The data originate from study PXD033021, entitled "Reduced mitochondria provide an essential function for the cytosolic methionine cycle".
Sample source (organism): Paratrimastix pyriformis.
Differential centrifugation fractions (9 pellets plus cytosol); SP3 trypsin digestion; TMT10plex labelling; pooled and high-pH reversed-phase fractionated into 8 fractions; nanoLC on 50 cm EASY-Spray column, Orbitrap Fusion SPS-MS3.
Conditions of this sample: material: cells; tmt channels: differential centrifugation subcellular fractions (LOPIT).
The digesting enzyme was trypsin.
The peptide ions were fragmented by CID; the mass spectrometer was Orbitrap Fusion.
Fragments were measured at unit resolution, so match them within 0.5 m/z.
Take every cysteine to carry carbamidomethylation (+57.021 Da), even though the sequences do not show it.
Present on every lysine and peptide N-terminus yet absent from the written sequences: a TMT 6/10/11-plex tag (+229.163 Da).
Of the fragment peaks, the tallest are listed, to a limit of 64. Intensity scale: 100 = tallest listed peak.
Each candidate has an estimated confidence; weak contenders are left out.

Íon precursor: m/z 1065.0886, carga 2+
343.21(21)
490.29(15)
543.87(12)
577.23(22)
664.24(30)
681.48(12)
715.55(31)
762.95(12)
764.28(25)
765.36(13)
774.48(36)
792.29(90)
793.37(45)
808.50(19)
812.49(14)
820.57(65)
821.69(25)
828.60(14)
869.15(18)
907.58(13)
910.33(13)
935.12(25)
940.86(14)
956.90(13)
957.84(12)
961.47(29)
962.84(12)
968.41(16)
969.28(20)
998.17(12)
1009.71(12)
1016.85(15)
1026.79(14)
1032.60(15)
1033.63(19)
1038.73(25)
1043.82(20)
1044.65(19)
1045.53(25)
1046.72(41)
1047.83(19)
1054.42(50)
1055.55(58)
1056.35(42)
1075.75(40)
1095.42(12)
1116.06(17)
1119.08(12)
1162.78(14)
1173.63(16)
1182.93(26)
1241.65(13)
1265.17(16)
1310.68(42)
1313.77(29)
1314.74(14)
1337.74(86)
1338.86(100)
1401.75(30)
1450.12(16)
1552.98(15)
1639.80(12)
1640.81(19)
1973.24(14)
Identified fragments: 1054.42 -> y7 | 1337.74 -> y10 | 1552.98 -> y12 | 1639.80 -> y13 | 343.21 -> b1 | 490.29 -> b2 | 577.23 -> b3 | 664.24 -> b4 | 792.29 -> b5 | 1075.75 -> b8 | 774.48 -> b5-H2O | 764.28 -> a5 | 820.57 -> y5 or y13(2+) | 793.37 -> b5 13C
Match: LFSSQPADSFPLFSK - confident
Elemental formula: C95[13C]8H155N19[15N]2O27
Intensity explained: 34%
Backbone bonds with an ion: 6 of 14
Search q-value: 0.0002
Order not shown by the fragments: P6-D8, S9-K15